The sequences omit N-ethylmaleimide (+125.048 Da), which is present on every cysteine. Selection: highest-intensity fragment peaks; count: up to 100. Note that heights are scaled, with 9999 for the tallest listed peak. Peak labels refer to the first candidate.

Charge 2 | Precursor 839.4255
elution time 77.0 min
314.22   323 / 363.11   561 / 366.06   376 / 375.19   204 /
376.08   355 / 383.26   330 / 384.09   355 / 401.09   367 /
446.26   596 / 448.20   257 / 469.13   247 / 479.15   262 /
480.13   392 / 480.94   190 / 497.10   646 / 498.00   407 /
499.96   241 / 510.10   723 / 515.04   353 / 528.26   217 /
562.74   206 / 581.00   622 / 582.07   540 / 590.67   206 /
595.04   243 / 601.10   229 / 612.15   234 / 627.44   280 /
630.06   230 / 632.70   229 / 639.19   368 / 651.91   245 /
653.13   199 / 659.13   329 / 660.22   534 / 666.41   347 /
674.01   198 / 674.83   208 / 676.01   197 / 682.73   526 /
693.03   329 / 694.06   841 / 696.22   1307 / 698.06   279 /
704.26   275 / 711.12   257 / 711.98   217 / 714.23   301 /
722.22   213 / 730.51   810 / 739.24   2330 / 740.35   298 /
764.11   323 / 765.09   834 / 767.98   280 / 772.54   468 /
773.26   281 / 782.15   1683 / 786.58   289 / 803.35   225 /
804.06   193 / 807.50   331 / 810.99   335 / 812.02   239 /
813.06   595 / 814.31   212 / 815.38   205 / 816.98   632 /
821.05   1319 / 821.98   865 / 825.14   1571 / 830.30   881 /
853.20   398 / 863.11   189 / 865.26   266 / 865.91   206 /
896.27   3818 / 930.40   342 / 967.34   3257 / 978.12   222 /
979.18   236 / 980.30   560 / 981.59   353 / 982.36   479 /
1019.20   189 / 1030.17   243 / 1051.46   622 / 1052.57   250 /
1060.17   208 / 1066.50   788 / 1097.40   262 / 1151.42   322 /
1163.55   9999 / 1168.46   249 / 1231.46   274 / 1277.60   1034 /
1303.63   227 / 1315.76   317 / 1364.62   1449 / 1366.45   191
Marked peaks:
- y3, 363.11
- y4, 510.10
- y6, 696.22
- y7, 825.14
- y8, 896.27
- y9, 967.34
- y10, 1066.50
- y11, 1163.55
- y12, 1277.60
- y13, 1364.62
- y14²⁺, 739.24
- b3, 314.22
- b4, 401.09
- b5, 515.04
- b6, 612.15
- b8, 782.15
- b10, 982.36
- b11, 1097.40
- b12, 1168.46
- y14-H2O²⁺, 730.51
- b4-H2O, 383.26
- b5-H2O, 497.10
- b7-NH3, 694.06
- b12-NH3, 1151.42
- precursor-H2O²⁺, 830.30
Proposed peptide: SLISNPVAAEDAFTSR
Confidence in the match: confident, 99%
Elemental formula: C72H116N20O26; Precursor mass error: -0.3 ppm; Explained intensity: 58%; Bonds covered: 12 of 15; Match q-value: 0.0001; Residues the ladder does not order: S1-L2, T14-R16

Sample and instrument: enzyme=trypsin. Acquired on Orbitrap Fusion Lumos with CID. Fragment masses are of low resolution, good to about 0.5 m/z.